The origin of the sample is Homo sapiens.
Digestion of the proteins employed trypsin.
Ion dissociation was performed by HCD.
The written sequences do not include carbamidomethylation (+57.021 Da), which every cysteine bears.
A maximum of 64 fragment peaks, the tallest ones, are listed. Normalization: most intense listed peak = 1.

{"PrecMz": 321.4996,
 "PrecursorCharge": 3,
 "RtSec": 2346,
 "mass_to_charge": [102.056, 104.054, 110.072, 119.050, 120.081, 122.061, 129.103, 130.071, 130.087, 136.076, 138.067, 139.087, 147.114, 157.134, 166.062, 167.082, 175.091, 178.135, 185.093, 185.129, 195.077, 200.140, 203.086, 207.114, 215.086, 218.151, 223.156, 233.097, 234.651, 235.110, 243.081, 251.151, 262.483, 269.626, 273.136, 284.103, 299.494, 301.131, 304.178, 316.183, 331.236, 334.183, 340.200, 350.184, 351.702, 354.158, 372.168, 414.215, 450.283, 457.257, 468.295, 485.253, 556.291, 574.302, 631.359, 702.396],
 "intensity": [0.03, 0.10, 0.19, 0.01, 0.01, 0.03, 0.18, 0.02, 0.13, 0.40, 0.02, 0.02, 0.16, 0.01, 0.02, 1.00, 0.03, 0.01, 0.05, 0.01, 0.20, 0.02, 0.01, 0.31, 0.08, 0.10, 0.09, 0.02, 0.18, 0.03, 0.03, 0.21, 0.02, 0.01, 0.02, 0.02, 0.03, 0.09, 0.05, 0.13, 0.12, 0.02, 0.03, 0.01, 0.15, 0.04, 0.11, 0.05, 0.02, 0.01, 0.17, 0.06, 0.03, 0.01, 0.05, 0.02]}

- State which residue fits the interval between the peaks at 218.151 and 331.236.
  The distance between the peaks is 113.085, which fits the residue mass of leucine or isoleucine (L/I), 113.084.

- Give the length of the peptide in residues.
  A total of 8 residues.

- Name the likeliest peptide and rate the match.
  EMAYHLAK 0.99

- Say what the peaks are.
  [(102.06, "a1"), (104.05, "immonium M"), (110.07, "immonium H"), (129.10, "y1-H2O"), (130.09, "y1-NH3"), (136.08, "immonium Y"), (147.11, "y1"), (200.14, "y2-H2O"), (218.15, "y2"), (233.10, "a2"), (234.65, "y4²⁺"), (243.08, "b2-H2O"), (316.18, "y5²⁺"), (331.24, "y3"), (351.70, "y6²⁺"), (372.17, "internal AYH"), (414.22, "internal YHL"), (450.28, "y4-H2O"), (468.30, "y4"), (485.25, "internal AYHL"), (631.36, "y5"), (702.40, "y6")]

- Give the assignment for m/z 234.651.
  m/z 234.651 is y4²⁺: the last 4 residues (HLAK), charge 2+.